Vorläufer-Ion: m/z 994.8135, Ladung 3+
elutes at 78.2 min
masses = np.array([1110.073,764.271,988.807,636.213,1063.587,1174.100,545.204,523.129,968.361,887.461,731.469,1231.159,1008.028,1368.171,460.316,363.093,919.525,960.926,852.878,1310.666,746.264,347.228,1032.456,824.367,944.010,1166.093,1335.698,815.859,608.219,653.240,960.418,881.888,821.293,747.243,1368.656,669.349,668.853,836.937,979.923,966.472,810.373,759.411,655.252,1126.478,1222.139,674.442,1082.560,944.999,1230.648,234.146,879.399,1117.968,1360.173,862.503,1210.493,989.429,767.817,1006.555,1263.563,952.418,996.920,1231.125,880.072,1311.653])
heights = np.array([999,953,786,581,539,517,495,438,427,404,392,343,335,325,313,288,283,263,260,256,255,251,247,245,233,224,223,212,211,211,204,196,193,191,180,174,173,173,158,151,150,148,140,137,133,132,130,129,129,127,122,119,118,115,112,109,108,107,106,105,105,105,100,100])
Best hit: SC[Carbamidomethyl]DC[Carbamidomethyl]LQGFQLTHSLGGGTGSGMGTLLISK
Confidence: 50%
Other candidates: SC[Carbamidomethyl]DC[Carbamidomethyl]LQGFQLTHSLGGGTGSGMGTLIISK (50%)
Mass alone cannot separate the I and L versions.
Ions assigned under the best match: y2 = 234.15 | y3 = 347.23 | y4 = 460.32 | y6 = 674.44 | y7 = 731.47 | y8 = 862.50 | y9 = 919.53 | y10 = 1006.56 | y11 = 1063.59 | y15 = 1335.70 | y18 2+ = 836.94 | y19 2+ = 887.46 | y20 2+ = 944.01 | y21 2+ = 1008.03 | y23 2+ = 1110.07 | y24 2+ = 1174.10 | y25 2+ = 1230.65 | y26 2+ = 1310.67 | y27 2+ = 1368.17 | b3 = 363.09 | b4 = 523.13 | b5 = 636.21 | b6 = 764.27 | b7 = 821.29 | b8 = 968.36 | b13 2+ = 767.82 | b14 2+ = 824.37 | b15 2+ = 852.88 | b18 2+ = 960.42 | b20 2+ = 1032.46 | b22 2+ = 1126.48 | y17-H2O 2+ = 759.41 | y25-NH3 2+ = 1222.14 | b6-H2O = 746.26 | b6-NH3 = 747.24 | b14-NH3 2+ = 815.86 | b19-H2O 2+ = 979.92 | b22-NH3 2+ = 1117.97 | a5 = 608.22 | parent-H2O 3+ = 988.81 | b18 2+ 13C = 960.93 | y25 2+ 13C = 1231.16

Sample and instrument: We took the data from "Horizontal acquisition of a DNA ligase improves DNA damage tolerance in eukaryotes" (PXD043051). The biological source of the sample is Adineta vaga. Conditions of this sample: material: whole animal soluble protein extract. For digestion, trypsin was used. Instrument for these spectra: timsTOF Pro.